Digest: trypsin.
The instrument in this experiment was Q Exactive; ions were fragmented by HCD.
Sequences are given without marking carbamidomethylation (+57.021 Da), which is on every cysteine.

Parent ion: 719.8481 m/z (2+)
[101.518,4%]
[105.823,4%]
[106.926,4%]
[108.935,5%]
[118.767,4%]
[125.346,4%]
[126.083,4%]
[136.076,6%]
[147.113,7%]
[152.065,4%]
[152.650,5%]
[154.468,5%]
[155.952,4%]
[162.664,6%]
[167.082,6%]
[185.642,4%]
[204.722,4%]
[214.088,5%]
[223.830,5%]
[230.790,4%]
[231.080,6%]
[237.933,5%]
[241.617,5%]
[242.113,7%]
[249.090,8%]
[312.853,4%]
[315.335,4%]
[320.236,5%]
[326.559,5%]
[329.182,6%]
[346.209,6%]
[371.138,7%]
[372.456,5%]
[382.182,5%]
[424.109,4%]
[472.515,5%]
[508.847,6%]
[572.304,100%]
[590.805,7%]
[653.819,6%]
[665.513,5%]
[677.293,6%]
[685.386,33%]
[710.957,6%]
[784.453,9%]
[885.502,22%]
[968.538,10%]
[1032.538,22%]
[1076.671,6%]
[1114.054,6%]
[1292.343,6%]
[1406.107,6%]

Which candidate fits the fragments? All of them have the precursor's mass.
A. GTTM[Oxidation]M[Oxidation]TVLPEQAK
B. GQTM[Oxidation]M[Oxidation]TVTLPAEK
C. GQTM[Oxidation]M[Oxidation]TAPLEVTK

Chosen: A (GTTM[Oxidation]M[Oxidation]TVLPEQAK). The b and y ion matches total 7 for A, 1 for B and 1 for C.

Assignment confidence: 99%
Matched peaks: 572.304 = y_5 | 685.386 = y_6 | 1032.538 = y_9 | 885.502 = y_8 | 968.538 = y_9-CH4SO | 784.453 = y_7 | 249.090 = int TM[Oxidation] | 147.113 = y_1 | 242.113 = b_3-H2O | 346.209 = y_3 | 231.080 = int TM[Oxidation]-H2O | 329.182 = y_3-NH3